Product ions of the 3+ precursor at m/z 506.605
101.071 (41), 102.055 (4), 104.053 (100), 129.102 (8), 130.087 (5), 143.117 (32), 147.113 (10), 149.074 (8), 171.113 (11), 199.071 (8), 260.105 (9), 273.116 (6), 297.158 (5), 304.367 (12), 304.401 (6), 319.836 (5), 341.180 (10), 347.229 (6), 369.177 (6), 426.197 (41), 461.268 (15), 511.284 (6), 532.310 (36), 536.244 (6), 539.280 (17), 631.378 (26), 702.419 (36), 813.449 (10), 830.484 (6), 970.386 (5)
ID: ESGLGLMQAVANSLK (0.99)
Formula: C64H112N18O22S | Calculated monoisotopic mass: 1516.7919 Da | Explained intensity: 86% | Precursor neutral mass: 1516.793 Da | Order not fixed by the main ion series: E1-M7, S13-L14
Labelled peaks: 101.071: Imm-Q, 102.055: a1, 104.053: Imm-M, 129.102: y1-H2O, 130.087: y1-NH3, 143.117: internal GL-CO, 147.113: y1, 171.113: internal GL, 199.071: b2-H2O, 260.105: internal MQ, 347.229: y3, 369.177: b4-H2O, 426.197: b5-H2O, 461.268: y4, 532.310: y5, 539.280: b6-H2O, 631.378: y6, 702.419: y7, 813.449: y8-NH3, 830.484: y8

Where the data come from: The sample was prepared from Prorocentrum donghaiense. Sample conditions: material: cells (field phytoplankton); setting: coastal sea, dinoflagellate bloom area; extract: tryptic peptides, high-pH reversed-phase fraction. The sample was digested using trypsin. Acquisition: HCD on Q Exactive HF.